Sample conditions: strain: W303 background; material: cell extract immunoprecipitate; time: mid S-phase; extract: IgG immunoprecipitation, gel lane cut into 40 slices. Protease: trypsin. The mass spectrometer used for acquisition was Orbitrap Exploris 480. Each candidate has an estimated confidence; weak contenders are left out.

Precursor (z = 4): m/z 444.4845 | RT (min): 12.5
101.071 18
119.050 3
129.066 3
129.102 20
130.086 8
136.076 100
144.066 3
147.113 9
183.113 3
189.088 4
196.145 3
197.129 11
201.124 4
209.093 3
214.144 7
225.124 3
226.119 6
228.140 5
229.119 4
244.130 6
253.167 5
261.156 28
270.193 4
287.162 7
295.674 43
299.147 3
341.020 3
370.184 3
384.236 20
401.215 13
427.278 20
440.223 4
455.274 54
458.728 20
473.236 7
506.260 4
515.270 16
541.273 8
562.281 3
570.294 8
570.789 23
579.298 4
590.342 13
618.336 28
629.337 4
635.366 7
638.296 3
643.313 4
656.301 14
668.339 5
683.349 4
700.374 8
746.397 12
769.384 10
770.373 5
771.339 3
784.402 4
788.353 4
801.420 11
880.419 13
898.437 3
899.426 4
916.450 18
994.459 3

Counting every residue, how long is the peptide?
Number of residues: 15.

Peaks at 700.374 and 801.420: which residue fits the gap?
Delta = 101.046; match: threonine (T) (residue mass 101.048).

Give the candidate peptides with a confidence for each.
IRNAYQLDTARPDNK
Posterior probability: 99%

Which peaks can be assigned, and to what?
ion	m/z
imm(Q)	101.071
y1-18	129.102
y1-17	130.086
imm(Y)	136.076
y1	147.113
int(LD-28)	201.124
b4(2+)	228.140
int(LD)	229.119
y2-17	244.130
b2-17	253.167
y2	261.156
b2	270.193
b3	384.236
y7(2+)	401.215
a4	427.278
int(ARPD)	440.223
b4	455.274
y8(2+)	458.728
y4	473.236
y9-18(2+)	506.260
y9(2+)	515.270
y10-18(2+)	570.294
y10-17(2+)	570.789
y10(2+)	579.298
a5	590.342
b5	618.336
y5	629.337
y6-17	683.349
y6	700.374
b6	746.397
y7-17	784.402
y7	801.420
y8-18	898.437
y8-17	899.426
y8	916.450

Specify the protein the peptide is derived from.
Protein DIA2 (DIA2, Q08496), residues 56 to 70.